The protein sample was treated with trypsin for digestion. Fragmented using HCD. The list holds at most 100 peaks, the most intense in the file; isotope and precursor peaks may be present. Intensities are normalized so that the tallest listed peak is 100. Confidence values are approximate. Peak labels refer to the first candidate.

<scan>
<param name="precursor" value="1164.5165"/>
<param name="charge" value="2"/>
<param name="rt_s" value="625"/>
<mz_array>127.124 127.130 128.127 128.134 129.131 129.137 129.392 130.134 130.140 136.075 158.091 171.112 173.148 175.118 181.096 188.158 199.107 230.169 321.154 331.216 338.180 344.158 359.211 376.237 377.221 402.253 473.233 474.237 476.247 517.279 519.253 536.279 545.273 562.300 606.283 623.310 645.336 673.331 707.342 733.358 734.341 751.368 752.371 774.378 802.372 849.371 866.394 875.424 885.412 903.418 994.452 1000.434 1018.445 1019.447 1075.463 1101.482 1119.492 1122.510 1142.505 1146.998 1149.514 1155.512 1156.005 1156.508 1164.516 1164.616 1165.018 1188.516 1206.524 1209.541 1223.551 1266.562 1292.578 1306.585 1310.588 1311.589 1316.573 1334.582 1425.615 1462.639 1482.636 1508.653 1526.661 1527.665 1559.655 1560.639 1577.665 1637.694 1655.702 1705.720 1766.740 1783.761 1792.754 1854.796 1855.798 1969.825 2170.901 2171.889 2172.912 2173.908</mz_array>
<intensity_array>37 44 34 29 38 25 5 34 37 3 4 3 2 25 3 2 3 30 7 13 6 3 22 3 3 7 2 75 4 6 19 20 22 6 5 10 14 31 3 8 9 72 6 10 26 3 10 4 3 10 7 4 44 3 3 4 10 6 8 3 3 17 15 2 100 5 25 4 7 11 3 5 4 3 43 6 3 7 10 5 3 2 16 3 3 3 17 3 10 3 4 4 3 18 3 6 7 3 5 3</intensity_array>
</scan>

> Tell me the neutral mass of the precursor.
2327.018 Da, which is the difference m/z − 1.00728 multiplied by 2.

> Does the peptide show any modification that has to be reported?
The answer is yes: a TMT 6/10/11-plex tag on the N-terminus.

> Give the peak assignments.
y1: 175.118
y2: 338.180
y4: 536.279
y5: 623.310
y6: 751.368
y7: 866.394
y8: 994.452
y9: 1122.510
y10: 1209.541
y11: 1310.588
y12: 1425.615
y13: 1526.661
y14: 1655.702
y15: 1783.761
y16: 1854.796
y17: 1969.825
b1: 359.211
b2: 474.237
b3: 545.273
b4: 673.331
b5: 802.372
b6: 903.418
b7: 1018.445
b8: 1119.492
b9: 1206.524
b10: 1334.582
b11: 1462.639
b12: 1577.665
b13: 1705.720
b14: 1792.754
y1-NH3: 158.091
y2-NH3: 321.154
y4-NH3: 519.253
y5-NH3: 606.283
y6-H2O: 733.358
y6-NH3: 734.341
y7-NH3: 849.371
y11-H2O: 1292.578
y13-H2O: 1508.653
y14-H2O: 1637.694
y15-NH3: 1766.740
b6-H2O: 885.412
b7-H2O: 1000.434
b8-H2O: 1101.482
b9-H2O: 1188.516
b10-H2O: 1316.573
b12-H2O: 1559.655
b12-NH3: 1560.639
a1: 331.216
a3: 517.279
a4: 645.336
a5: 774.378
a6: 875.424
a10: 1306.585
p-H2O(2+): 1155.512
p(2+): 1164.516
int PT-CO: 171.112
int PT-H2O: 181.096
int PT: 199.107
Imm-Y: 136.075
cleaved tag: 230.169
tag reporter: 127.124
tag reporter: 127.130
tag reporter: 128.127
tag reporter: 128.134
tag reporter: 129.131
tag reporter: 129.137
tag reporter: 130.134
tag reporter: 130.140
y6 isotope: 752.371
b7 isotope: 1019.447
p-H2O(2+) isotope: 1156.005
p-H2O(2+) 2nd isotope: 1156.508
p(2+) isotope: 1165.018
y11 isotope: 1311.589
y13 isotope: 1527.665
y16 isotope: 1855.798

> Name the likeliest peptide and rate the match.
(tmt)-EDAQETDTSQQDQSPTYR - secure